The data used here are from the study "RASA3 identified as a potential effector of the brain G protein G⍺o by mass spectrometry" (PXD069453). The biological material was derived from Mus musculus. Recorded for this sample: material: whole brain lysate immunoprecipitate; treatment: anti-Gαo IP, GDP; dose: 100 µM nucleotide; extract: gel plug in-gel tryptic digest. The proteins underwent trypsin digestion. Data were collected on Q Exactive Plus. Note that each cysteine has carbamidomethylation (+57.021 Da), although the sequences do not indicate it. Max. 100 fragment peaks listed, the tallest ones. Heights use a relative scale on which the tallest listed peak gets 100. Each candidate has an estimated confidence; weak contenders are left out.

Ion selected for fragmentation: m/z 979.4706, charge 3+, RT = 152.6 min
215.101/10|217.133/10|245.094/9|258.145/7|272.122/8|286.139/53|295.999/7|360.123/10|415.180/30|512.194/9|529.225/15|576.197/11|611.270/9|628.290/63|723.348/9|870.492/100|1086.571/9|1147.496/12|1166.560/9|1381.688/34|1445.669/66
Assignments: y8+ (870.492); y10+ (1086.571); y13+ (1445.669); y13++ (723.348); b2+ (215.101); b3+ (286.139); b4+ (415.180); b5+ (529.225); b6+ (628.290); y13-CH4SO+ (1381.688); b5-NH3+ (512.194); b6-NH3+ (611.270); b10-H2O+ (1147.496); a3+ (258.145); internal PM(+15.99) (245.094); internal AAE (272.122); internal PM(+15.99)D (360.123); internal PM(+15.99)DSE (576.197)
Candidate peptides:
#1 (+42.01)-TAAENVCYTLINVPM(+15.99)DSEPPSEISLK: 0.90
Mods: acetylation on the N-terminus and oxidation on M15
Theoretical neutral mass: 2935.3831 Da
Precursor mass error: +2.3 ppm
Source protein: Coatomer subunit beta (Copb1, Q9JIF7)
Protein positions: 2-27
Taxon: Mus musculus
Residues the ladder does not order: T1-A2, C7-V13, P14-D16, S17-E18, P19-K26